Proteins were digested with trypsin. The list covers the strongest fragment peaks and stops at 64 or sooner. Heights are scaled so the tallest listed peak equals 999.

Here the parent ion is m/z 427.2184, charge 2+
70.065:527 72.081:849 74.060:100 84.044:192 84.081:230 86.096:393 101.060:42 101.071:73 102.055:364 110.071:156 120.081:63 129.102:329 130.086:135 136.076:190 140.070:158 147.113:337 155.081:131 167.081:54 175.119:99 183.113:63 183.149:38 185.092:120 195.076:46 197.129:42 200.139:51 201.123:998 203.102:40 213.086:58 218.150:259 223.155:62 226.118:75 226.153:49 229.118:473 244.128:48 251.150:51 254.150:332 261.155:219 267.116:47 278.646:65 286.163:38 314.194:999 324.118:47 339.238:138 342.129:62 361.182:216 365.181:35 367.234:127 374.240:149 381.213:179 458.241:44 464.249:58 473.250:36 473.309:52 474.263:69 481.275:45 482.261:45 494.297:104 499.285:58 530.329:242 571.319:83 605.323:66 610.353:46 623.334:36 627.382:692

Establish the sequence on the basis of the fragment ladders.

Neutral mass 852.422 Da (precursor m/z 427.2184, 2+).

y ladder, read from the C-terminal end, beginning with water plus a proton (19.018):
y1 147.113: +128.095 = K
y2 218.150: +71.037 = A
y3 381.213: +163.063 = Y
y4 494.297: +113.084 = L/I
y5 623.334: +129.037 = E
The whole peptide (MH+) lies 230.10 above the last y ion, matching a gap (could be E + T, or M + V, in either order)

These steps get as far as [230.10 Da]ELYAK, leaving the gaps open. Any L could be I.

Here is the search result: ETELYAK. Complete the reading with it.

230.10: ET, 230.090 by calculation
Calculated mass 852.423 Da; observed 852.422 Da.

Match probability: 0.98
Identified fragments: y1 (147.113), y2 (218.150), y3 (381.213), y4 (494.297), y5 (623.334), y1-H2O (129.102), y1-NH3 (130.086), y2-H2O (200.139), y2-NH3 (201.123), y5-H2O (605.323), b2-H2O (213.086), b3-H2O (342.129), a1 (102.055), a2 (203.102), immonium T (74.060), immonium E-H2O (84.044), immonium K-NH3 (84.081), immonium L/I (86.096), immonium Y (136.076)